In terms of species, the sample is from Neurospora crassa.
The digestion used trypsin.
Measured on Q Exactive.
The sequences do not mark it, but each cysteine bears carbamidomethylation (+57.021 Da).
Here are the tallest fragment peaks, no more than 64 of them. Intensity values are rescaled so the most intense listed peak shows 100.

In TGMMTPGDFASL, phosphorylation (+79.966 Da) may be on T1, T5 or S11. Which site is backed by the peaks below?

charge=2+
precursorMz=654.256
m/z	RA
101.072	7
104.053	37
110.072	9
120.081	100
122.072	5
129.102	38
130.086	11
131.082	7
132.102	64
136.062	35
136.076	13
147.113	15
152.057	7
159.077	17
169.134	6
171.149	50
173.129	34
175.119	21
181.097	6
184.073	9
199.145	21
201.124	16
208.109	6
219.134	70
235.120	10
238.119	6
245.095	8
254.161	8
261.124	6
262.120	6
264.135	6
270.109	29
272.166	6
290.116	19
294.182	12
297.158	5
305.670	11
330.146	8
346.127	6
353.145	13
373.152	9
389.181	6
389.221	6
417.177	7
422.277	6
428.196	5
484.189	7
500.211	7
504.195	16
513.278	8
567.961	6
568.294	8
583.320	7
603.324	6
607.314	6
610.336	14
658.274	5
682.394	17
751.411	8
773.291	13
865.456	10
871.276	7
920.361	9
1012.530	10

T5 bears the modification, and the peptide is TGMMT(ph)PGDFASL. ion(s): b2 at 159.077 and b3 at 290.116 | fits: T5 | does not fit: T1. Evidence: y2 at 219.134 and b8 at 871.276. Fits T5. Does not fit S11.

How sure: near certain, 99%
Fragment assignments:
mz,ion
104.053,imm M
120.081,imm F
131.082,a2
132.102,y1
159.077,b2
201.124,y2-H2O
219.134,y2
262.120,a3
270.109,internal-PGD
290.116,b3
417.177,internal-PGDF
504.195,b5-H3PO4
658.274,b7-H3PO4
773.291,b8-H3PO4
871.276,b8
920.361,b9-H3PO4